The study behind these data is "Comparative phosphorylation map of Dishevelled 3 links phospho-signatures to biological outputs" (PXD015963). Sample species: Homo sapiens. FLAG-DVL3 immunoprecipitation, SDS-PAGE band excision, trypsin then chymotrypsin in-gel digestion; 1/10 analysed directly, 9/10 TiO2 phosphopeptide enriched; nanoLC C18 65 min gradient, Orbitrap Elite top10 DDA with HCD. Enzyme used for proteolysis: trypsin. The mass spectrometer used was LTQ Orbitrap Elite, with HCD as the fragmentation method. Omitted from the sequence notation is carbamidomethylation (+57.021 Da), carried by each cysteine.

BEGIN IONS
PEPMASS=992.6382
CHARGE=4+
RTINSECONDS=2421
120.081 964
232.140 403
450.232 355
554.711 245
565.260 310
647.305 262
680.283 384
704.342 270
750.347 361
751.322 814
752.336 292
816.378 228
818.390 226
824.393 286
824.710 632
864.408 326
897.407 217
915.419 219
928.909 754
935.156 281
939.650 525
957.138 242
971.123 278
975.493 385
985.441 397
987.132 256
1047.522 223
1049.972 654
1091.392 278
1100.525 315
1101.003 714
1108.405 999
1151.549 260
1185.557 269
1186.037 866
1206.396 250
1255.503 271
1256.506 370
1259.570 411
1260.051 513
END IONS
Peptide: RREPGGYDSSSTLM(+15.99)SSELETTS(+79.97)FFDS(+79.97)DEDDSTSR (very low); RREPGGYDSSSTLM(+15.99)SSELETT(+79.97)SFFDS(+79.97)DEDDSTSR (very low); RREPGGYDSSSTLM(+15.99)SSELET(+79.97)TSFFDS(+79.97)DEDDSTSR (very low)
Precursor neutral mass: 3966.524 Da
Ion assignments, assuming the first: F immonium (120.081); y4 (450.232); y10-H3PO4^2 (554.711); y5 (565.260); b12^2 (647.305); y6 (680.283); b17^2 (928.909); b18^2 (985.441); b19^2 (1049.972); y10-H3PO4 (1108.405); y10 (1206.396)